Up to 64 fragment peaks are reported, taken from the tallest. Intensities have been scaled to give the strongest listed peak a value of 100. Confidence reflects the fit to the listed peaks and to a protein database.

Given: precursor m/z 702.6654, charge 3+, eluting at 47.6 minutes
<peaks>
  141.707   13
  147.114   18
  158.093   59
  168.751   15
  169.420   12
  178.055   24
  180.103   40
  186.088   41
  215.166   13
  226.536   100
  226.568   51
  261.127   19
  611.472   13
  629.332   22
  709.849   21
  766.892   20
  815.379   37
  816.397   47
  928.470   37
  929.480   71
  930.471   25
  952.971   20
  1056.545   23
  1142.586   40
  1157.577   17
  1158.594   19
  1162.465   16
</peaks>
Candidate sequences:
1) NAEEMLNFTSGEEKHLEK - 0.90
Chemical formula: C89H140N24O33S
Calculated monoisotopic mass: 2104.9735 Da
Precursor error: +0.4 ppm
Share of listed intensity explained: 21%
Bond coverage: 5 of 17
Stretches of unproven order: N1-A2, E3-L6, N7-F8, S10-E17
Interpreted peaks:
147.114	y(1)
158.093	a(2)
186.088	b(2)
709.849	y(12) 2+
1056.545	y(9)
1157.577	y(10)

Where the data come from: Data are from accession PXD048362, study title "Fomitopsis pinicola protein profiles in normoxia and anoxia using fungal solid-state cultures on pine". The biological material was derived from Fomitopsis pinicola. For digestion, trypsin was used. Which instrument? Orbitrap Exploris 480.